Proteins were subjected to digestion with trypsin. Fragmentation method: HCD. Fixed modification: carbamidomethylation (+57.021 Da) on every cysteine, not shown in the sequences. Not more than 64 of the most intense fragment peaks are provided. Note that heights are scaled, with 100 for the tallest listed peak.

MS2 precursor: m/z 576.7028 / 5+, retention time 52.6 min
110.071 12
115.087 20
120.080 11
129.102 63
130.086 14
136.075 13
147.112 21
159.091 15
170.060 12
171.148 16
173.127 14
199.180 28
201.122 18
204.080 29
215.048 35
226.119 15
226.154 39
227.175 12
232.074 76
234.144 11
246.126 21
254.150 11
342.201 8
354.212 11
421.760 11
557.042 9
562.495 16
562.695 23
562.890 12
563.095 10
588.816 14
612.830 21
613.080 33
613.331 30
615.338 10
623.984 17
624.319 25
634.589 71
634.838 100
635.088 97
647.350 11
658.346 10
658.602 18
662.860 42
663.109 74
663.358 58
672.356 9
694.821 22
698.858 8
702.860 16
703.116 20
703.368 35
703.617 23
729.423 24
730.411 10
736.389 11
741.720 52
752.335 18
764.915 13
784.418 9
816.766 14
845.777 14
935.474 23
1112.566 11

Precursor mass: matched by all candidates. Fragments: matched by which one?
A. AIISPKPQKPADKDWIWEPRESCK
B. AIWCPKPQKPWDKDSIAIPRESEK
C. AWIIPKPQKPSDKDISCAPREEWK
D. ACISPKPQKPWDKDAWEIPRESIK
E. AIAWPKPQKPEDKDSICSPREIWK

D, sequence ACISPKPQKPWDKDAWEIPRESIK. Number of matched b and y ions: 1 for A, 1 for B, 1 for C, 12 for D and 1 for E.

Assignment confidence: high
Marked peaks: 147.112 -> y1, 729.423 -> y6, 421.760 -> y7²⁺, 672.356 -> y11²⁺, 736.389 -> y12²⁺, 935.474 -> y15²⁺, 623.984 -> y15³⁺, 741.720 -> y18³⁺, 784.418 -> y19³⁺, 816.766 -> y20³⁺, 845.777 -> y21³⁺, 562.495 -> y23⁵⁺, 232.074 -> b2, 129.102 -> y1-H2O, 130.086 -> y1-NH3, 615.338 -> y5-NH3, 204.080 -> a2, 354.212 -> int. KPQ, 159.091 -> Imm-W, 562.695 -> y23⁵⁺ iso1, 624.319 -> y15³⁺ iso1